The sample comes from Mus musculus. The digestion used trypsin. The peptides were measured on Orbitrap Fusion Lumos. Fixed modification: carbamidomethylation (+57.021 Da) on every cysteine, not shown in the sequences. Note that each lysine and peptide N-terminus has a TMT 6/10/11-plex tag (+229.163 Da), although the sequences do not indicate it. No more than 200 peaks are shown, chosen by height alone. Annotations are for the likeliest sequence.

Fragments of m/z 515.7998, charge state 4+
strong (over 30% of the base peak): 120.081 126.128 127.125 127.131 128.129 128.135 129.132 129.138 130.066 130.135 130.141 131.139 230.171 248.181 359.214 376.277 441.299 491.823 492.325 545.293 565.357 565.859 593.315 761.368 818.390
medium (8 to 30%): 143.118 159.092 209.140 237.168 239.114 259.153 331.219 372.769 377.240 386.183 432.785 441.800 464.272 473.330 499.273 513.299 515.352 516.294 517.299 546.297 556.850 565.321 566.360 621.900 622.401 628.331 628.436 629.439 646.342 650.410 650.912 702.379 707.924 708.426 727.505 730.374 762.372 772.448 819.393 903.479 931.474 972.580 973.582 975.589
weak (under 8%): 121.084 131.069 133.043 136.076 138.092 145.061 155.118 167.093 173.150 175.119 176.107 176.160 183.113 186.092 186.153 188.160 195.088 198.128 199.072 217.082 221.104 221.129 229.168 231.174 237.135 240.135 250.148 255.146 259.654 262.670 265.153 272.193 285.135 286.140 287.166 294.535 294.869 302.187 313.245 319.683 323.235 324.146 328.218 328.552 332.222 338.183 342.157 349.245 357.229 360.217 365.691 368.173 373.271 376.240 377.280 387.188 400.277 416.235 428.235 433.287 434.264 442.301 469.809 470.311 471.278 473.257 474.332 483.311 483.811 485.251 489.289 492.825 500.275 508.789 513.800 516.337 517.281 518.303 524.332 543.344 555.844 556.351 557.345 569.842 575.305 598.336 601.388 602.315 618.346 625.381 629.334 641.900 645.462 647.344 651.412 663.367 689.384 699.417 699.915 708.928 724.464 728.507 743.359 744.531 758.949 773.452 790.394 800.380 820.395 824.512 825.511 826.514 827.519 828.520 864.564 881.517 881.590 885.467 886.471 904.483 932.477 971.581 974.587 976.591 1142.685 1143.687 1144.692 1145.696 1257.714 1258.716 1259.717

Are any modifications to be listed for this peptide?
No modification to report.

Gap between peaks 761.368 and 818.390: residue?
The match is glycine (G): gap 57.022, residue mass 57.021.

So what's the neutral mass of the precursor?
2059.170 Da, which is the difference m/z − 1.00728 multiplied by 4.

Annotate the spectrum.
376.277 -> y1 | 645.462 -> y3 | 323.235 -> y3++ | 744.531 -> y4 | 372.769 -> y4++ | 881.590 -> y5 | 441.299 -> y5++ | 294.535 -> y5+++ | 491.823 -> y6++ | 328.218 -> y6+++ | 565.357 -> y7++ | 377.240 -> y7+++ | 621.900 -> y8++ | 650.410 -> y9++ | 707.924 -> y10++ | 359.214 -> b1 | 545.293 -> b2 | 646.342 -> b3 | 761.368 -> b4 | 818.390 -> b5 | 931.474 -> b6 | 628.436 -> y3-NH3 | 727.505 -> y4-NH3 | 864.564 -> y5-NH3 | 432.785 -> y5-NH3++ | 483.311 -> y6-NH3++ | 556.351 -> y7-H2O++ | 641.900 -> y9-NH3++ | 699.417 -> y10-NH3++ | 628.331 -> b3-H2O | 743.359 -> b4-H2O | 800.380 -> b5-H2O | 331.219 -> a1 | 618.346 -> a3 | 790.394 -> a5 | 903.479 -> a6 | 199.072 -> int(TD-H2O) | 209.140 -> int(HV-CO) | 217.082 -> int(TD) | 221.104 -> int(TH-H2O) | 237.135 -> int(HV) | 239.114 -> int(TH) | 286.140 -> int(DGL) | 338.183 -> int(THV) | 368.173 -> int(FTH-H2O) | 386.183 -> int(FTH) | 387.188 -> int(TDGL) | 485.251 -> int(FTHV) | 120.081 -> imm(F) | 159.092 -> imm(W) | 230.171 -> tag ion | 126.128 -> reporter | 127.125 -> reporter | 127.131 -> reporter | 128.129 -> reporter | 128.135 -> reporter | 129.132 -> reporter | 129.138 -> reporter | 130.135 -> reporter | 130.141 -> reporter | 131.139 -> reporter | 121.084 -> imm(F) iso1 | 231.174 -> tag ion iso1 | 294.869 -> y5+++ iso1 | 328.552 -> y6+++ iso1 | 332.222 -> a1 iso1 | 360.217 -> b1 iso1 | 373.271 -> y4++ iso1 | 377.280 -> y1 iso1 | 433.287 -> y5-NH3++ iso1 | 441.800 -> y5++ iso1 | 442.301 -> y5++ iso2 | 483.811 -> y6-NH3++ iso1 | 492.325 -> y6++ iso1 | 492.825 -> y6++ iso2 | 546.297 -> b2 iso1 | 556.850 -> y7-H2O++ iso1 | 565.859 -> y7++ iso1 | 566.360 -> y7++ iso2 | 622.401 -> y8++ iso1 | 629.334 -> b3-H2O iso1 | 629.439 -> y3-NH3 iso1 | 647.344 -> b3 iso1 | 650.912 -> y9++ iso1 | 651.412 -> y9++ iso2 | 699.915 -> y10-NH3++ iso1 | 708.426 -> y10++ iso1 | 708.928 -> y10++ iso2 | 728.507 -> y4-NH3 iso1 | 762.372 -> b4 iso1 | 819.393 -> b5 iso1 | 820.395 -> b5 iso2 | 904.483 -> a6 iso1 | 932.477 -> b6 iso1

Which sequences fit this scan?
EWTDGLFTHVLRK
Posterior probability: 99%

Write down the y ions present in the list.
y1, y3, y4, y5, y6, y7, y8, y9 and y10.

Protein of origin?
Cytoplasmic dynein 1 heavy chain 1 (Dync1h1, Q9JHU4), residues 2272 to 2284.